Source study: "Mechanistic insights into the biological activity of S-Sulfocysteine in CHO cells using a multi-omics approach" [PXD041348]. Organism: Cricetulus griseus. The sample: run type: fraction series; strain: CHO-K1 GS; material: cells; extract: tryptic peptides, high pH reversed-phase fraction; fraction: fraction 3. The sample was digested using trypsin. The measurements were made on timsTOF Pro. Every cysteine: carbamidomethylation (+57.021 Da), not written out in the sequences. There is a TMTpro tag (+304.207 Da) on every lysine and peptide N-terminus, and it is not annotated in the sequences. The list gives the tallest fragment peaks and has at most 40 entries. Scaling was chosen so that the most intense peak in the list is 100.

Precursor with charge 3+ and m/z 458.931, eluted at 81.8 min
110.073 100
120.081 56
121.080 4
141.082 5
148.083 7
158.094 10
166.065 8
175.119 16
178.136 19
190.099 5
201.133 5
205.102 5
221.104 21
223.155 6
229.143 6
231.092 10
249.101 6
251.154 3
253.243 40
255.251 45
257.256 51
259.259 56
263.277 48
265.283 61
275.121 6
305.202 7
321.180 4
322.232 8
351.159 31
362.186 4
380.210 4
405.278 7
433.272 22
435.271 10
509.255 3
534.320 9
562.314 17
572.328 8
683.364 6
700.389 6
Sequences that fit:
#1 QEIQHLFR, 99%
Mods: only the fixed ones
Chemical formula: C56[13C]7H100N16[15N]2O16
Calculated monoisotopic mass: 1373.7740 Da
Share of listed intensity explained: 36%
Bonds covered: 6 of 7
Explained peaks:
110.073 100 imm. H
120.081 56 imm. F
121.080 4 n/a
141.082 5 n/a
148.083 7 n/a
158.094 10 y1-NH3
166.065 8 n/a
175.119 16 y1
178.136 19 n/a
190.099 5 n/a
201.133 5 n/a
205.102 5 n/a
221.104 21 n/a
223.155 6 n/a
229.143 6 n/a
231.092 10 n/a
249.101 6 n/a
251.154 3 n/a
253.243 40 n/a
255.251 45 n/a
257.256 51 n/a
259.259 56 n/a
263.277 48 n/a
265.283 61 n/a
275.121 6 n/a
305.202 7 n/a
321.180 4 n/a
322.232 8 n/a
351.159 31 n/a
362.186 4 n/a
380.210 4 n/a
405.278 7 a1
433.272 22 b1
435.271 10 y3
509.255 3 n/a
534.320 9 a2
562.314 17 b2
572.328 8 y4
683.364 6 y5-NH3
700.389 6 y5